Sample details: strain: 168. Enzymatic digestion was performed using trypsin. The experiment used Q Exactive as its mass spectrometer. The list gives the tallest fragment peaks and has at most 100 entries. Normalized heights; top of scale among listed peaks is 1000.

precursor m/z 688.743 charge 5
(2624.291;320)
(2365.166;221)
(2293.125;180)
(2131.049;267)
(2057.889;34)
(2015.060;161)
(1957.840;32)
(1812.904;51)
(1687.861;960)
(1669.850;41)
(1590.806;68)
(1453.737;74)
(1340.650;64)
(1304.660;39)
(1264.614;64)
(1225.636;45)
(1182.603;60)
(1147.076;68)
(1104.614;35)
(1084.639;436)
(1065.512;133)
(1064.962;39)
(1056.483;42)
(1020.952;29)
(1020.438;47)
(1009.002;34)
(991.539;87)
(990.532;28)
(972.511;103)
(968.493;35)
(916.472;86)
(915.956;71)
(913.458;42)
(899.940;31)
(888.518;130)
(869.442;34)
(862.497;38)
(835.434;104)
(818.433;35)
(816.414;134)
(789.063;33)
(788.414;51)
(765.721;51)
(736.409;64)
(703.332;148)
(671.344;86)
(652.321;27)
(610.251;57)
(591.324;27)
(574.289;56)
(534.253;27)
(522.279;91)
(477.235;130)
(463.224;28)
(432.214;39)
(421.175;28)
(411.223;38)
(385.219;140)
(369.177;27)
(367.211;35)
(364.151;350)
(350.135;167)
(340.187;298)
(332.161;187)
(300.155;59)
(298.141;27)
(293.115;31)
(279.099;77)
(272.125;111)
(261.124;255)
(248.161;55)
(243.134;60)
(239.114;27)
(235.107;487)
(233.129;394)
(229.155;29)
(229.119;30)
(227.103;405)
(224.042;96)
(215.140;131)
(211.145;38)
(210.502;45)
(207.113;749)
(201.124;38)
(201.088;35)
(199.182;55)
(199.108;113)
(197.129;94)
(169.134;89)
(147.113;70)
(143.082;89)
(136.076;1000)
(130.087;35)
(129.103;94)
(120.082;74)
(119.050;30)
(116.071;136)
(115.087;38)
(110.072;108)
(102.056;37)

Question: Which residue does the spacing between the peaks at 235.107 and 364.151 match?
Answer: Observed 129.044, residue mass 129.043, matched to glutamate (E).

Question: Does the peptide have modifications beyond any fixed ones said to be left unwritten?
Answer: Yes. Reportable: methylation on E15.

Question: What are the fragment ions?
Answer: 147.113 (y1) | 248.161 (y2) | 385.219 (y3) | 522.279 (y4) | 736.409 (y6) | 968.493 (y8) | 1225.636 (y10) | 1340.650 (y11) | 1453.737 (y12) | 1590.806 (y13) | 1687.861 (y14) | 915.956 (y15^2+) | 972.511 (y16^2+) | 2015.060 (y17) | 2293.125 (y19) | 1147.076 (y19^2+) | 1182.603 (y20^2+) | 2624.291 (y22) | 235.107 (b2) | 364.151 (b3) | 477.235 (b4) | 574.289 (b5) | 703.332 (b6) | 816.414 (b7) | 913.458 (b8) | 129.103 (y1-18) | 130.087 (y1-17) | 116.071 (y2-17^2+) | 367.211 (y3-18) | 1669.850 (y14-18) | 835.434 (y14-18^2+) | 1812.904 (y15-18) | 207.113 (a2) | 197.129 (internal TI-18) | 199.108 (internal PE-28) | 201.124 (internal ID-28) | 211.145 (internal LP) | 215.140 (internal TI) | 227.103 (internal PE) | 229.119 (internal ID) | 233.129 (internal PY-28) | 239.114 (internal HT) | 243.134 (internal EL) | 261.124 (internal PY) | 279.099 (internal YD) | 293.115 (internal YE) | 300.155 (internal DAL) | 332.161 (internal PYA) | 340.187 (internal ELP) | 350.135 (internal AYD) | 421.175 (internal AYDA) | 591.324 (internal PHIDK) | 610.251 (internal PYAYD) | 671.344 (internal PELPYA) | 102.056 (imm E) | 110.072 (imm H) | 136.076 (imm Y)

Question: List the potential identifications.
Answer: AYELPELPYAYDALE(me)PHIDKETMTIHHTK
Estimated probability: 90%

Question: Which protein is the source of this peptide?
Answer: Superoxide dismutase [Mn] (sodA, P54375), residues 2 to 30.

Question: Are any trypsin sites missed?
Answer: 1 altogether: after K20.